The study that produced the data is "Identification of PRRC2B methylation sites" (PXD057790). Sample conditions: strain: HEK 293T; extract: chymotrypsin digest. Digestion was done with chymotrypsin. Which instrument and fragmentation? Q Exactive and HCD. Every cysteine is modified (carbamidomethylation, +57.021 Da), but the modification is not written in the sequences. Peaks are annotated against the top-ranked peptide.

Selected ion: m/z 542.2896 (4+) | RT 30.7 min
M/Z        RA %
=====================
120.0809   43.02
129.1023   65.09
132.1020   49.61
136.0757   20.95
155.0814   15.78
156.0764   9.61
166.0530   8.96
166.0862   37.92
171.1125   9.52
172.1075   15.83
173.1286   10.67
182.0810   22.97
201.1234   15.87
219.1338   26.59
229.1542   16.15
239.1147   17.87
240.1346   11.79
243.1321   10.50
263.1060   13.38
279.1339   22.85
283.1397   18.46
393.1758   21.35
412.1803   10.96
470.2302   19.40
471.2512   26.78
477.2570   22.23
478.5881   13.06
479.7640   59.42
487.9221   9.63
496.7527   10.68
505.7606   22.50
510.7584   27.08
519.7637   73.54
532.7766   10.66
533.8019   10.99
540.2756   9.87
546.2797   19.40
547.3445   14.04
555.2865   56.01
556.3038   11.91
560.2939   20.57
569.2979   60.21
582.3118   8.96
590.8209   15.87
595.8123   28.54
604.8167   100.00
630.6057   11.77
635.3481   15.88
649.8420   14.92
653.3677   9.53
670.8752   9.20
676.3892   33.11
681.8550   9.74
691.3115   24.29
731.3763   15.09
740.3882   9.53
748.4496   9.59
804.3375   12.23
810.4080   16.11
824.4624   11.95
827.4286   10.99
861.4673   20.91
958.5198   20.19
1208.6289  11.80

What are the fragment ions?
y1 132.1020
int(PG) 155.0814
b4+++ 166.0862
int(VA) 171.1125
y2-H2O 201.1234
y2 219.1338
b2 239.1147
int(PGQ) 283.1397
int(PGQE) 412.1803
b8++ 470.2302
y9-NH3++ 471.2512
y9++ 479.7640
b9-H2O++ 510.7584
b9++ 519.7637
int(PGQEK) 540.2756
y5 547.3445
y11-NH3++ 556.3038
b10-H2O++ 560.2939
b10++ 569.2979
b11-H2O++ 595.8123
b11++ 604.8167
y6 676.3892
b13++ 681.8550
b7 810.4080
y8 861.4673
y9 958.5198
b11 1208.6289

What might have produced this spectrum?
HTKEKADEVVAPGQEKISSL
Assignment confidence: confident, 99%

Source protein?
Probable ATP-dependent RNA helicase DHX37 (DHX37, Q8IY37), residues 127 to 146.